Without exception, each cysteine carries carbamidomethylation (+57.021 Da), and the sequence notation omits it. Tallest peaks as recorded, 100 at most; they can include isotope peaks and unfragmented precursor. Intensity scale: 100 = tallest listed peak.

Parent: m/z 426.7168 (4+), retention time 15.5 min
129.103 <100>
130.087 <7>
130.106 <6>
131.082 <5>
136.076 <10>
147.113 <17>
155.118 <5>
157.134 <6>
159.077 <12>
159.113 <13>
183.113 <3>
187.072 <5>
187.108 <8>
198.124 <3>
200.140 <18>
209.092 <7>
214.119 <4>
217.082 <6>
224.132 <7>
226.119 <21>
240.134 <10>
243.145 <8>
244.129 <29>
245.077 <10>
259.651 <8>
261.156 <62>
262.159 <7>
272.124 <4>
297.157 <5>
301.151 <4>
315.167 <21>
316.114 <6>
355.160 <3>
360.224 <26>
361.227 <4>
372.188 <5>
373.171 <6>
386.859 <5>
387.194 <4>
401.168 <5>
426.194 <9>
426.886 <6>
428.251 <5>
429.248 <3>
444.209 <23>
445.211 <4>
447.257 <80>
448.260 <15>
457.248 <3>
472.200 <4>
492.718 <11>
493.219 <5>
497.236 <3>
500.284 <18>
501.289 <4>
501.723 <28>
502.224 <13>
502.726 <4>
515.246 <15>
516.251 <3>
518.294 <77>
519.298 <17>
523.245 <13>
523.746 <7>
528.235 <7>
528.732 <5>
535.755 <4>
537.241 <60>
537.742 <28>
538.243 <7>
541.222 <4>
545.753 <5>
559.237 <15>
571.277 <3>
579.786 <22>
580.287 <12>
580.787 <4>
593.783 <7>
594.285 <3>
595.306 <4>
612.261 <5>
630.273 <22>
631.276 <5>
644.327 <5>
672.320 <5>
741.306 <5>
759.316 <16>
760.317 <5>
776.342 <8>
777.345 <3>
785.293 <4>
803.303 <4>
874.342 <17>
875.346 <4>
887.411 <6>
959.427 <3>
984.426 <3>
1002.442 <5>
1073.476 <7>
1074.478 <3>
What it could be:
- AKDEADEKDAIASVNK [0.99]
Modified residues: none; Formula: C70H118N20O29; Theoretical neutral mass: 1702.8374 Da; Precursor mass error: +0.4 ppm; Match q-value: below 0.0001; From protein: 30S ribosomal protein S1 (rpsA, A0A6L9JGS6); Protein positions: 521-536; Taxon: Photorhabdus laumondii; Neutral mass: 1702.838 Da; Residues the ladder does not order: A1-K2
Fragment annotation:
y1: 147.113
y2: 261.156
y2 2+: 131.082
y3: 360.224
y4: 447.257
y4 2+: 224.132
y5: 518.294
y5 2+: 259.651
y11 2+: 595.306
b2: 200.140
b3: 315.167
b4: 444.209
b5: 515.246
b6: 630.273
b7: 759.316
b8: 887.411
b9: 1002.442
b9 2+: 501.723
b10: 1073.476
b10 2+: 537.241
b11 2+: 593.783
y1-H2O: 129.103
y1-NH3: 130.087
y2-H2O: 243.145
y2-NH3: 244.129
y4-H2O: 429.248
y5-H2O: 500.284
b2-NH3: 183.113
b3-H2O: 297.157
b5-H2O: 497.236
b6-H2O: 612.261
b7-H2O: 741.306
b9-H2O: 984.426
b9-H2O 2+: 492.718
b10-H2O 2+: 528.235
internal-AS: 159.077
internal-SV-CO: 159.113
internal-AD: 187.072
internal-SV: 187.108
internal-VN: 214.119
internal-DE-CO: 217.082
internal-DE: 245.077
internal-SVN: 301.151
internal-DEA: 316.114
internal-KDE-H2O: 355.160
internal-ASVN: 372.188
internal-KDE: 373.171
internal-KDAI: 428.251
y1-H2O iso1: 130.106
y2 iso1: 262.159
y3 iso1: 361.227
b4 iso1: 445.211
y4 iso1: 448.260
b9-H2O 2+ iso1: 493.219
y5-H2O iso1: 501.289
b9 2+ iso1: 502.224
b9 2+ iso2: 502.726
b5 iso1: 516.251
y5 iso1: 519.298
b10-H2O 2+ iso1: 528.732
b10 2+ iso1: 537.742
b10 2+ iso2: 538.243
b11 2+ iso1: 594.285
b6 iso1: 631.276
b7 iso1: 760.317
b10 iso1: 1074.478

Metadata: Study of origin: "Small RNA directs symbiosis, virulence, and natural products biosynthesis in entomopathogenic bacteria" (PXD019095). The sample comes from Photorhabdus laumondii. Cell pellets lysed in deoxycholate buffer, reduced with TCEP, alkylated with chloroacetamide, trypsin digested, desalted on C18 spin columns; nanoLC C18 30 min gradient on Q Exactive Plus, label-free quantification. The digesting enzyme was trypsin.